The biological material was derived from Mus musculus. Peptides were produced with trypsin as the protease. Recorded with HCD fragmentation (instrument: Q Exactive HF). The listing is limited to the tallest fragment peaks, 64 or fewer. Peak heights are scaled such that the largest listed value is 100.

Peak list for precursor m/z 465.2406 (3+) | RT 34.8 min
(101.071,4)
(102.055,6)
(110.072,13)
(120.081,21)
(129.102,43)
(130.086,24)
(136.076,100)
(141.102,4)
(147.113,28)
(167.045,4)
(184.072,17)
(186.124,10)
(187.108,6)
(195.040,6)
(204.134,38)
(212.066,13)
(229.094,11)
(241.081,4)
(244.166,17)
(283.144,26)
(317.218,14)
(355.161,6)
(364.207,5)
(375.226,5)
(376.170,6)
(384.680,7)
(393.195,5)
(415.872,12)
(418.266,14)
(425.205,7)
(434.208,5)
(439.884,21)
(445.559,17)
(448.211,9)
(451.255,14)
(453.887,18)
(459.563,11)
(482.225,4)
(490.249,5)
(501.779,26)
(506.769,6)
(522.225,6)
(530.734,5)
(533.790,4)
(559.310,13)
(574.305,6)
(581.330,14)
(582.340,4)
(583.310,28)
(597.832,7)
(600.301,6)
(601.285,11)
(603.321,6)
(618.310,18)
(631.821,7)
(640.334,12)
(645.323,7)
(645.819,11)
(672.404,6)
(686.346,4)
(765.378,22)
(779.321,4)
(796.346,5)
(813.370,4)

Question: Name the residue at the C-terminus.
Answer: Lysine (K)

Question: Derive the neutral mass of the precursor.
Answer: The calculation (m/z − 1.00728) × 3 returns 1392.700 Da.

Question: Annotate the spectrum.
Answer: immonium H = 110.072, y1-H2O = 129.102, y1-NH3 = 130.086, immonium Y = 136.076, y1 = 147.113, y2-H2O = 186.124, y2-NH3 = 187.108, y2 = 204.134, b2-NH3 = 212.066, b2 = 229.094, y3 = 317.218, y4 = 418.266, precursor-NH3³⁺ = 459.563, y9²⁺ = 501.779, b9-NH3²⁺ = 530.734, y10-H2O²⁺ = 574.305, y5 = 581.330, y10²⁺ = 583.310, b5-H2O = 601.285, y11-NH3²⁺ = 631.821, y11²⁺ = 640.334, b7-NH3 = 796.346, b7 = 813.370

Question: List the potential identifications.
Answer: NNYARGHYTIGK
Chance of being right: 99%
Next best: none

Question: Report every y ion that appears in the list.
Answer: y1, y2, y3, y4, y5, y9, y10 and y11.

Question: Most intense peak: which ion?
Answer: The peak at m/z 136.076 is assigned to immonium Y, which represents the immonium ion of tyrosine.